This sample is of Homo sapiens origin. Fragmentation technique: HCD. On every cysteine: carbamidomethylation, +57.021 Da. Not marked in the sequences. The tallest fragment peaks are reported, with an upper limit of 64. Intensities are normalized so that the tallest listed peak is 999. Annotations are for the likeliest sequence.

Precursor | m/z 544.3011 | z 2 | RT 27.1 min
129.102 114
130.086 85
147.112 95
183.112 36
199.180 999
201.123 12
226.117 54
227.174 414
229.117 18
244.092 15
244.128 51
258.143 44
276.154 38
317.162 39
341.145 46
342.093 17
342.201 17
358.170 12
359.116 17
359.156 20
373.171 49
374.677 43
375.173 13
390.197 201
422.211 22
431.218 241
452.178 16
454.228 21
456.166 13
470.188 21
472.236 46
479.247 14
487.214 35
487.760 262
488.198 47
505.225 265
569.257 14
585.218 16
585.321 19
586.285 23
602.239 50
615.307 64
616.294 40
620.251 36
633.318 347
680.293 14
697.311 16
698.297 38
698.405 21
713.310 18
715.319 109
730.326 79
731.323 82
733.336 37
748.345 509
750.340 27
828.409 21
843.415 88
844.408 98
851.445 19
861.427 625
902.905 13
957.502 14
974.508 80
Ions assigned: y1-H2O (129.102) | y1-NH3 (130.086) | y1 (147.112) | a2 (199.180) | LD-CO internal (201.123) | b2 (227.174) | LD internal (229.117) | NE internal (244.092) | DK internal (244.128) | y2-H2O (258.143) | y2 (276.154) | y5^2 (317.162) | LLD internal (342.201) | KDN internal (358.170) | DNE internal (359.116) | DKD internal (359.156) | y3-NH3 (373.171) | y6^2 (374.677) | y3 (390.197) | y7-H2O^2 (422.211) | y7^2 (431.218) | LDKD internal (472.236) | y8-NH3^2 (479.247) | y4-H2O (487.214) | y8^2 (487.760) | y4-NH3 (488.198) | y4 (505.225) | y5-H2O (615.307) | y5-NH3 (616.294) | y5 (633.318) | b6 (698.405) | y6-NH3 (731.323) | y6 (748.345) | y7-H2O (843.415) | y7-NH3 (844.408) | y7 (861.427) | y8 (974.508)
Candidate peptides: {"LLLDKDNEK": "confident"}
Chemical formula: C47H82N12O17
Matched intensity: 87%
Measured neutral mass: 1086.588 Da
Residues whose order the peaks leave open: none